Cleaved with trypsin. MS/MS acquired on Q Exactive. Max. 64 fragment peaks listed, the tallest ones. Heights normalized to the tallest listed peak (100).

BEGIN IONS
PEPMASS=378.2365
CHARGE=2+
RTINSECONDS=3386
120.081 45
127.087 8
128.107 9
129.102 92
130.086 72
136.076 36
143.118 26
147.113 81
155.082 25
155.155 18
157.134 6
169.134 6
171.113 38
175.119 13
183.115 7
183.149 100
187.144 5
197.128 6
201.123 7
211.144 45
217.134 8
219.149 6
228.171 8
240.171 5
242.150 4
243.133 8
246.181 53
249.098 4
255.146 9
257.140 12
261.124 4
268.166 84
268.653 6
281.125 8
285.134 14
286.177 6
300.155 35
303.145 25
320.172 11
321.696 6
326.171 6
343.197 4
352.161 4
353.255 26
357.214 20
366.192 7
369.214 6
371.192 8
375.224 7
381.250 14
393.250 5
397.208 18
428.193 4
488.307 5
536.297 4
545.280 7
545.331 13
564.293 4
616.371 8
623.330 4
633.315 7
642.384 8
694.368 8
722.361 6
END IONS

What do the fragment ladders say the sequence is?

The precursor has m/z 378.2365 and charge 2+, which gives a neutral mass of 754.458 Da.

For the y series, read from the C-terminus and start from water plus a proton (19.018):
y1 147.113: +128.095 = K
y2 246.181: +99.068 = V
y3 375.224: +129.043 = E
y4 488.307: +113.083 = L/I
y6 642.384: +154.077 = a gap that could be G + P
MH+ - last y ion: 113.08 = L/I

The b ladder begins at 1.007 (a proton) and is read from the N-terminus:
b2 171.113: +170.106 = a gap that could be A + V, or G + L/I
b3 268.166: +97.053 = P
b4 381.250: +113.084 = L/I
Subtract the last b ion from the whole peptide (MH+, less water): 356.21 = an unresolved gap

From b 171.113, y 642.384 and the neutral mass: 57.02 = G

The matching peptide is LGPLEVK; 754.459 Da is its calculated mass. The ladders do not distinguish L from I.

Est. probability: 0.99
Assignments:
129.102  y1-H2O
130.086  y1-NH3
143.118  a2
147.113  y1
171.113  b2
228.171  y2-H2O
240.171  a3
246.181  y2
268.166  b3
321.696  y6++
353.255  a4
357.214  y3-H2O
375.224  y3
381.250  b4
397.208  int(GPLE)
488.307  y4
642.384  y6